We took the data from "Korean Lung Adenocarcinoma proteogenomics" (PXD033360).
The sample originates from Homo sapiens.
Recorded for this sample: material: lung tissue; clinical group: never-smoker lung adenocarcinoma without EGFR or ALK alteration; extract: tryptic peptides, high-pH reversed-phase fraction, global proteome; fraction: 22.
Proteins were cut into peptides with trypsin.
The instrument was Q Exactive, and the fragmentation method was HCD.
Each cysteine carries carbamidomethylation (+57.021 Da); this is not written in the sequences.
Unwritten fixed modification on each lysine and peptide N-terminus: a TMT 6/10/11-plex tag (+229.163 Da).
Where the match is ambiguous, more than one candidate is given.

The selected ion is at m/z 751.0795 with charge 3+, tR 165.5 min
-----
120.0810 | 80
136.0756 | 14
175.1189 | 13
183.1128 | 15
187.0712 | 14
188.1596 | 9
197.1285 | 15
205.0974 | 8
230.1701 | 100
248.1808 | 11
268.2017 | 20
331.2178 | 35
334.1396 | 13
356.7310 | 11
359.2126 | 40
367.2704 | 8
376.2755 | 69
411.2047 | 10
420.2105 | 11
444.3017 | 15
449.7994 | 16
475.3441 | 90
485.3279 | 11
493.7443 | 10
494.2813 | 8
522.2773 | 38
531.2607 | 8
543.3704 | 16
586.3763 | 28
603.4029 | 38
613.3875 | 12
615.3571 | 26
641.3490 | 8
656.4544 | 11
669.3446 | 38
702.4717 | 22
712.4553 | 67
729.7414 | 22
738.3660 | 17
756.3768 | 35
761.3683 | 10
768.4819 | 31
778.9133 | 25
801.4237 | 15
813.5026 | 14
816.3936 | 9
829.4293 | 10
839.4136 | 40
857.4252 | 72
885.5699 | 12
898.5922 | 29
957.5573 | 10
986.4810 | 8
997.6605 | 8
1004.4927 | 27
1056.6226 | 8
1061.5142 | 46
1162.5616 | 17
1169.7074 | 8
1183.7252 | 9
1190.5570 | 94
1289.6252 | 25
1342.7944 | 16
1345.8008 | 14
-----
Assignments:
y1: 376.2755
y2: 475.3441
y3: 603.4029
y4: 702.4717
b1: 359.2126
b2: 522.2773
b3: 669.3446
b4: 756.3768
b5: 857.4252
b6: 1004.4927
b7: 1061.5142
b8: 1190.5570
b9: 1289.6252
y3-NH3: 586.3763
y6-CH4SO: 898.5922
y7-CH4SO: 997.6605
y9-CH4SO: 1183.7252
y9-H2O++: 615.3571
b4-H2O: 738.3660
b5-H2O: 839.4136
b6-H2O: 986.4810
a1: 331.2178
a2: 494.2813
a3: 641.3490
a5: 829.4293
a8: 1162.5616
precursor-CH4SO+++: 729.7414
internal GE: 187.0712
internal FG: 205.0974
internal FGE: 334.1396
imm F: 120.0810
imm Y: 136.0756
intact tag: 230.1701
Putative peptide: EYFSTFGEVLM(ox)VQVK
Est. probability: 90%
Molecular formula: C99[13C]8H165N19[15N]2O29S
Monoisotopic mass: 2250.2012 Da
Protein: TAR DNA-binding protein 43 (TARDBP, Q13148)
Protein's organism: Homo sapiens
Residues the ladder does not order: L10-M11